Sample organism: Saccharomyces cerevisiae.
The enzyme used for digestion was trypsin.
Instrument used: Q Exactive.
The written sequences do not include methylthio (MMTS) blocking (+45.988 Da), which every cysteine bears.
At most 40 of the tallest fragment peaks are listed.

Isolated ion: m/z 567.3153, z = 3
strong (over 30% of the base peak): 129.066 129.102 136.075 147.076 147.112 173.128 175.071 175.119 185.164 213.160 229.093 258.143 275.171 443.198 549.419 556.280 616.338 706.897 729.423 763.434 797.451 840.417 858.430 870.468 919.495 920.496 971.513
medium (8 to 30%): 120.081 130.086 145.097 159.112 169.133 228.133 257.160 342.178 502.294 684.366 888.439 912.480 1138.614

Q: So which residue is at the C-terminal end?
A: Lysine, K.

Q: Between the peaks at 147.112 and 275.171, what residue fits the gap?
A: The observed gap, 128.059, agrees with the residue mass of glutamine (Q), 128.059.

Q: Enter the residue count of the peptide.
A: Residue count: 15.

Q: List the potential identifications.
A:
- SSLERPTSLINNLQK: 99%

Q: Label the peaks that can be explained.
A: y5 (616.338) | a2 (147.076) | y13^2+ (763.434) | y1-H2O (129.102) | y6 (729.423) | b9 (971.513) | y1 (147.112) | y12^2+ (706.897) | b2 (175.071) | y2-NH3 (258.143) | b8 (858.430) | b8-H2O (840.417) | y2 (275.171) | NN internal (229.093) | INN internal (342.178) | y1-NH3 (130.086) | y2-H2O (257.160) | y4 (502.294) | IN internal (228.133)

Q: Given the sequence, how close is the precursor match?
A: Calculated m/z 567.3161 implies an error of -1.4 ppm.

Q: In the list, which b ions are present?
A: b2, b8 and b9.

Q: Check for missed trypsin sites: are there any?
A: No missed cleavages.